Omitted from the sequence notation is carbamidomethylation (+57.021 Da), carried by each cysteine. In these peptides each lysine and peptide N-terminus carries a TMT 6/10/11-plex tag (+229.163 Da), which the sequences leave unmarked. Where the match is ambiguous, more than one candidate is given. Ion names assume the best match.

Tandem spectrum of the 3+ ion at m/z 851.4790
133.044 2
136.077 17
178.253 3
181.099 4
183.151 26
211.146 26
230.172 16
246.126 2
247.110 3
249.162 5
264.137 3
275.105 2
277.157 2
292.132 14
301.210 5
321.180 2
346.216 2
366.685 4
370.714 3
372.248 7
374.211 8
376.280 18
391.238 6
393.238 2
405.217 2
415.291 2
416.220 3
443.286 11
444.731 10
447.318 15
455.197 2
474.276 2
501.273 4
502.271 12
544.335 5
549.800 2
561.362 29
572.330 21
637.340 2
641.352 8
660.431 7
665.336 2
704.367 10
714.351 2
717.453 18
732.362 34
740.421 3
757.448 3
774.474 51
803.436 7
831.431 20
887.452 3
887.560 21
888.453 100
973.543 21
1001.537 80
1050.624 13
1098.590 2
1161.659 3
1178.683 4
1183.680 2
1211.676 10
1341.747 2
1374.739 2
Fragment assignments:
376.280,y1
447.318,y2
561.362,y3
660.431,y4
717.453,y5
774.474,y6
887.560,y7
1050.624,y8
1178.683,y9
1341.747,y10
301.210,b1
372.248,b2
443.286,b3
572.330,b4
732.362,b5
831.431,b6
888.453,b7
1001.537,b8
1098.590,b9
1211.676,b10
1374.739,b11
544.335,y3-NH3
757.448,y6-NH3
1161.659,y9-NH3
714.351,b5-H2O
415.291,a3
704.367,a5
803.436,a6
973.543,a8
1183.680,a10
183.151,internal LP-CO
211.146,internal LP
249.162,internal LY-CO
264.137,internal YQ-CO
277.157,internal LY
292.132,internal YQ
374.211,internal PLY
405.217,internal LYQ
455.197,internal YQY
502.271,internal PLYQ
665.336,internal PLYQY
133.044,immonium C(cam)
136.077,immonium Y
230.172,intact tag
Potential peptides:
1. AAAECVGLPLYQYLGGVNAK (0.99)
Modifications: only the fixed ones | Molecular formula: C110[13C]8H188N26[15N]2O32S | Calculated mass: 2551.3874 Da | Precursor mass error: +10.9 ppm | Bond coverage: 19 of 19 | Observed mass: 2551.415 Da

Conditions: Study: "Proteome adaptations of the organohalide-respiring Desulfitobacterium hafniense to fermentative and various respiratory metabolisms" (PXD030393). Taxon: Desulfitobacterium hafniense DCB-2. Desulfitobacterium hafniense strain DCB-2 was grown in six conditions (pyruvate fermentation and five respiratory combinations of electron donors: pyruvate, lactate, H2; and acceptors: fumarate, the organohalide 3-chloro-4-hydroxyphenylacetate) to identify proteins linked to each energy metabolism. Triplicate cultures (18 samples) were split over two TMT10plex sets with a pooled bridge channel, each set fractionated into 12 OFF-Gel fractions. Sample conditions: strain: DCB-2; material: cells; extract: OFF-Gel peptide fraction; fraction: 07. Enzyme: trypsin. Data were collected with HCD fragmentation on Orbitrap Fusion Lumos.